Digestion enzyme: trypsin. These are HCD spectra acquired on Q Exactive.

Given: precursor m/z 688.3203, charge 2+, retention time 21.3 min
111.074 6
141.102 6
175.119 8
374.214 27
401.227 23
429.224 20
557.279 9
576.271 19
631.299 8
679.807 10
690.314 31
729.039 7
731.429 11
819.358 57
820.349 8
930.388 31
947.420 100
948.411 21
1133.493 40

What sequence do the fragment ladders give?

The precursor ion at m/z 688.3203 carries charge 2+, so its neutral mass is 1374.626 Da.

Starting from water plus a proton (19.018), the y series reads from the C-terminus:
y1 175.119: +156.101 = R
y3 374.214: +199.095 = a mass that would fit A + Q
y5 576.271: +202.057 = a mass that would fit D + S
y6 690.314: +114.043 = N
y7 819.358: +129.044 = E
y8 947.420: +128.062 = Q
y9 1133.493: +186.073 = W
Subtracting the last y ion from MH+: 242.14 = a mass that would fit E + L/I, or K + N

b ions: N-terminus first, starting mass one proton (1.007):
b(n) 429.224: +428.217 = an unread stretch
b(n) 557.279: +128.055 = Q

That gives {242.14}WQEN{202.057}{199.095}R; these steps do not settle the rest.

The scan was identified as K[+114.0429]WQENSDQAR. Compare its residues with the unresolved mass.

K[+114.0429] accounts for the 242.14 gap (calc. 242.138).
SD accounts for the 202.057 gap (calc. 202.059).
QA accounts for the 199.095 gap (calc. 199.096).
Its calculated mass is 1374.628 Da, and the precursor gives 1374.626.

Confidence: 99%
Interpreted peaks: 175.12 -> y1, 374.21 -> y3, 576.27 -> y5, 690.31 -> y6, 819.36 -> y7, 947.42 -> y8, 1133.49 -> y9, 429.22 -> b2, 557.28 -> b3, 930.39 -> y8-NH3, 401.23 -> a2, 679.81 -> precursor-NH3^2+